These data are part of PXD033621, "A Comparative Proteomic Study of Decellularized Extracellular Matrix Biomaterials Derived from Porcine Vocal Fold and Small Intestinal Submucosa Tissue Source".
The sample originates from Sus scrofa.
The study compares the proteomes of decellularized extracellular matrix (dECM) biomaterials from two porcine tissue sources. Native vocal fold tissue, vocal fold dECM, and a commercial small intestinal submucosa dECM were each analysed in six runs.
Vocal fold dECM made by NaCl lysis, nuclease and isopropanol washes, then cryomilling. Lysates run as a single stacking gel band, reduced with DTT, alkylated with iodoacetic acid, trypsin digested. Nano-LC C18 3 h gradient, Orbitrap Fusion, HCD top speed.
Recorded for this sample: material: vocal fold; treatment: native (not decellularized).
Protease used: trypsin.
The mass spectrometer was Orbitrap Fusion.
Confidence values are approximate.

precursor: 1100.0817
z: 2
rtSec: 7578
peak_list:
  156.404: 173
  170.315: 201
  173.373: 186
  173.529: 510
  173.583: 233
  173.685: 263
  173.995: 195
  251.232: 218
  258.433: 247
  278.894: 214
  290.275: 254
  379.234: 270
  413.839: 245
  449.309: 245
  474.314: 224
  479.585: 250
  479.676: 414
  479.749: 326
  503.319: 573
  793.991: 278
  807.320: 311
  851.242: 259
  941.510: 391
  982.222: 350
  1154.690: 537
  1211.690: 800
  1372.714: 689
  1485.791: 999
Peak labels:
y5 503.319
y11 1154.690
y12 +G 1211.690
y13 +C[Carboxymethyl] 1372.714
y14 +L 1485.791
y18++ 941.510
Possible identities:
- DTTPLSVLC[Carboxymethyl]GPDIQVVSVGIK - 0.90
Modifications: carboxymethylation on C9
Elemental formula: C96H163N23O33S
Calculated mass: 2198.1504 Da
Observed mass: 2198.149 Da